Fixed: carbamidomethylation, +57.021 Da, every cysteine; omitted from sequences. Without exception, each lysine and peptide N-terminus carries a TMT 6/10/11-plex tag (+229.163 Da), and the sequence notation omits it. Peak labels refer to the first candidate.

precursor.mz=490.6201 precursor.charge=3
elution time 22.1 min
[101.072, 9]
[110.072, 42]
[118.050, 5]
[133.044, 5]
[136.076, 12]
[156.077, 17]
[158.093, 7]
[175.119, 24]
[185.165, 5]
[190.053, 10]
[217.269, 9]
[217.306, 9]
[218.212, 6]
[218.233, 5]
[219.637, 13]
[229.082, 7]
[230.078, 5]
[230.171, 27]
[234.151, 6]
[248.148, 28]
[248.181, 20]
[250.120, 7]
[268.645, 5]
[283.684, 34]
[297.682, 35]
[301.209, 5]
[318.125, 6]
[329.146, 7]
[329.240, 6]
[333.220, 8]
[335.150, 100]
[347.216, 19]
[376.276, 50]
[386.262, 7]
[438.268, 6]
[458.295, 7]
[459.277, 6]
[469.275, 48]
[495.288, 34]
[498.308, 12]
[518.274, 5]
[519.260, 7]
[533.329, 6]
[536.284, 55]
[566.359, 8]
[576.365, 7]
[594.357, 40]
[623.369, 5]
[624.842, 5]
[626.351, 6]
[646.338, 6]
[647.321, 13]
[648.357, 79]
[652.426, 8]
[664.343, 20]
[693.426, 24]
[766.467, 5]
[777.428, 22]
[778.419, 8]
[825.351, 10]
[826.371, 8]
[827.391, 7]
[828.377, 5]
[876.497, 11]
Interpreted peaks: 101.07 is immonium Q, 110.07 is immonium H, 136.08 is immonium Y, 158.09 is y1-NH3, 175.12 is y1, 219.64 is b2^2+, 230.17 is intact tag, 248.15 is b3^2+, 268.65 is y4^2+, 297.68 is b4^2+, 301.21 is b1, 347.22 is b5^2+, 438.27 is b2, 459.28 is b7-NH3^2+, 495.29 is b3, 518.27 is y4-H2O, 519.26 is y4-NH3, 536.28 is y4, 566.36 is a4, 594.36 is b4, 646.34 is y5-H2O, 647.32 is y5-NH3, 664.34 is y5, 693.43 is b5, 777.43 is y6, 876.50 is y7
Suggested sequence: AHGVVIQPTYR - 0.99
Mods: only the fixed ones | Matched intensity: 46% | Backbone bonds with an ion: 8 of 10 | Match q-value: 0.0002 | Protein: Cd200 molecule (Cd200, A0A1W2Q5Z8) | Species: Rattus norvegicus | Observed mass: 1468.838 Da | Order not shown by the fragments: P8-Y10

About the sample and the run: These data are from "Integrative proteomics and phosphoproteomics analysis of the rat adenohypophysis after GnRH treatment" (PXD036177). Source organism: Rattus norvegicus. Conditions of this sample: material: adenohypophysis; multiplexed conditions: negative control and GnRH (gonadorelin) treated. Enzyme: trypsin. Recorded with HCD fragmentation (instrument: Q Exactive HF).